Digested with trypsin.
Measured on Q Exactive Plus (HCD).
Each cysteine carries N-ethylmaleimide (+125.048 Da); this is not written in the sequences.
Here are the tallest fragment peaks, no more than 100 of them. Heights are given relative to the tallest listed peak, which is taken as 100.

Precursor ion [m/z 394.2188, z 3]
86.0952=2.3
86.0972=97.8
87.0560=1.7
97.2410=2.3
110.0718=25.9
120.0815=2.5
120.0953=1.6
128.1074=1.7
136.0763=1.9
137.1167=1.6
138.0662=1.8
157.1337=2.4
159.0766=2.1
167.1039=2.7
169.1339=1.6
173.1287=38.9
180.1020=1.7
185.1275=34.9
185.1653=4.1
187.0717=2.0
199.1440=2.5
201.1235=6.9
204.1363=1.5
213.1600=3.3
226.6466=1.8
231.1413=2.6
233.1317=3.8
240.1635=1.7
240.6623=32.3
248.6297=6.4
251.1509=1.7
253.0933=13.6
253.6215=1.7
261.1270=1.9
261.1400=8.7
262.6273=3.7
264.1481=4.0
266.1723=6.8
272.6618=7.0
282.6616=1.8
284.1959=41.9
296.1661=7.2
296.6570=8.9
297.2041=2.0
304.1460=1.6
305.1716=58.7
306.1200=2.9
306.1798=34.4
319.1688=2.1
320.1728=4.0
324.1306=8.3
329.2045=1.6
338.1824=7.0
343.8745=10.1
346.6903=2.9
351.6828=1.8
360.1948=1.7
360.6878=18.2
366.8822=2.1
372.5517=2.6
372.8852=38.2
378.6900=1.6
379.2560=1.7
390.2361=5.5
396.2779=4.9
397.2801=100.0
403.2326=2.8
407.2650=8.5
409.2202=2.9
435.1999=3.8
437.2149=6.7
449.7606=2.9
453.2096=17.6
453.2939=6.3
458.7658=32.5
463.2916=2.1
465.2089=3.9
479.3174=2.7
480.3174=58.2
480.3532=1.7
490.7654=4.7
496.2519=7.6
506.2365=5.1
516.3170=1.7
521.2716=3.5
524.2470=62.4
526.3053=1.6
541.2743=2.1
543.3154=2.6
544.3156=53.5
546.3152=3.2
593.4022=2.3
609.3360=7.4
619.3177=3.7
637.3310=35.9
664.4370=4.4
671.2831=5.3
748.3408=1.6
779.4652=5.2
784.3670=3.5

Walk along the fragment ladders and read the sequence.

Precursor record: m/z 394.2188 | charge 3+ | neutral mass 1179.635 Da.

Series: y; read from: C-terminus; start: water plus a proton (19.018):
y1 185.1275: +166.1097 = R(+10.01)
y2 284.1959: +99.0684 = V
y3 397.2801: +113.0842 = L/I
y4 544.3156: +147.0355 = M(+15.99)
Subtract the last y ion from the whole peptide (MH+): 636.33 = a gap of unknown composition

b-ion series, N-terminus onward, starting at 1.007 (a proton):
b2 201.1235: +200.1162 = a gap (could be L/I + S, or T + V, in either order)
b3 338.1824: +137.0589 = H
b4 453.2096: +115.0272 = D
b5 524.2470: +71.0374 = A
b6 637.3310: +113.0840 = L/I
b7 784.3670: +147.0360 = M(+15.99)
Taking water and the last b ion from MH+ leaves 378.26 = a gap of unknown composition

Together the steps give [200.1162 Da]HDALM(ox)LVR(+10), with each open stretch written as its mass. I and L are not distinguished.

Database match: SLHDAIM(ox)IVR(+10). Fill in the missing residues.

The gap of 200.1162 is SL, calculated 200.116.
Whole peptide: calculated 1179.631 Da, measured 1179.635.

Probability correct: 99%
Peak annotations:
ion	m/z
imm. L/I	86.0972
imm. H	110.0718
int. DA-CO	159.0766
a(2)	173.1287
y(1)	185.1275
int. IV-CO	185.1653
int. DA	187.0717
y(3) 2+	199.1440
b(2)	201.1235
int. IV	213.1600
int. IM(ox)-CO	233.1317
y(4)-CH4SO 2+	240.6623
int. LH	251.1509
int. HD	253.0933
b(5)-H2O 2+	253.6215
int. IM(ox)	261.1270
b(5) 2+	262.6273
y(4)-NH3 2+	264.1481
y(4) 2+	272.6618
y(2)	284.1959
y(5)-CH4SO 2+	297.2041
b(6) 2+	319.1688
b(3)-H2O	320.1728
int. HDA	324.1306
y(5) 2+	329.2045
b(3)	338.1824
int. M(ox)IV	360.1948
prec-CH4SO 3+	372.8852
y(3)	397.2801
b(4)-H2O	435.1999
int. LHDA	437.2149
b(4)	453.2096
y(8)-CH4SO 2+	458.7658
y(4)-CH4SO	480.3174
y(8) 2+	490.7654
a(5)	496.2519
b(5)-H2O	506.2365
b(5)	524.2470
y(4)-H2O	526.3053
y(4)	544.3156
y(5)-CH4SO	593.4022
a(6)	609.3360
b(6)-H2O	619.3177
b(6)	637.3310
y(6)-CH4SO	664.4370
y(7)-CH4SO	779.4652
b(7)	784.3670